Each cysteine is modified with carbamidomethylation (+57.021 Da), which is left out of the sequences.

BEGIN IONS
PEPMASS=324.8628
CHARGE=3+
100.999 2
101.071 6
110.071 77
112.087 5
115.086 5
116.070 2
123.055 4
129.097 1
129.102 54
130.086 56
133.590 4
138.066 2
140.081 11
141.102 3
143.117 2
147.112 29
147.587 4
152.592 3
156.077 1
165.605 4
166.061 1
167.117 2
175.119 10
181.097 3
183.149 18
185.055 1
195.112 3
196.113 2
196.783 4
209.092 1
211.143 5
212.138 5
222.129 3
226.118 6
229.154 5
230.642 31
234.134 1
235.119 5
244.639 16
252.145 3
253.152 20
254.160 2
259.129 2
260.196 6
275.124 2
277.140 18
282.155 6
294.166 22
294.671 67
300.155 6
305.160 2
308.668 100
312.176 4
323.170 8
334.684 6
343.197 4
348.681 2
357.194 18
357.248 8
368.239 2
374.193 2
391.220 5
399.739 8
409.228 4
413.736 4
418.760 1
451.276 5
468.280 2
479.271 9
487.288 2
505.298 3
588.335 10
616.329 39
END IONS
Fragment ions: 147.112 [y1 +K]; 260.196 [y2 +L]; 357.248 [y3 +P]; 294.166 [b2 +HR]; 147.587 [b2(2+)]; 391.220 [b3 +P]; 196.113 [b3(2+)]; 244.639 [b4(2+) +P]; 616.329 [b5 +Q]; 308.668 [b5(2+)]; 357.194 [b6(2+) +P]; 413.736 [b7(2+) +L]; 129.102 [y1-H2O]; 130.086 [y1-NH3]; 468.280 [y4-NH3]; 277.140 [b2-NH3]; 374.193 [b3-NH3]; 300.155 [b5-NH3(2+)]; 348.681 [b6-NH3(2+)]; 588.335 [a5]; 167.117 [internal PP-CO]; 183.149 [internal PL-CO]; 195.112 [internal PP]; 211.143 [internal PL]; 226.118 [internal PQ]; 254.160 [internal RP]; 323.170 [internal PPQ]; 479.271 [internal RPPQ]; 101.071 [imm Q]; 110.071 [imm H]; 112.087 [imm R-NH3]
Putative peptide: HRPPQPLK (high, 99%)
Modified residues: none
Elemental formula: C44H73N15O10
Calculated monoisotopic mass: 971.5665 Da
Bonds covered: 6 of 7
Precursor neutral mass: 971.567 Da
Peptide ends: one end was not made by the enzyme
Order not shown by the fragments: H1-R2

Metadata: This one is from Rattus norvegicus. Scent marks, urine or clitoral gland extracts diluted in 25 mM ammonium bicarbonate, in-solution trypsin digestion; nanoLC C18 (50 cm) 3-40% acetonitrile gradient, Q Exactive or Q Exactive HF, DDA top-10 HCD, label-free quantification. Digestion of the proteins employed trypsin.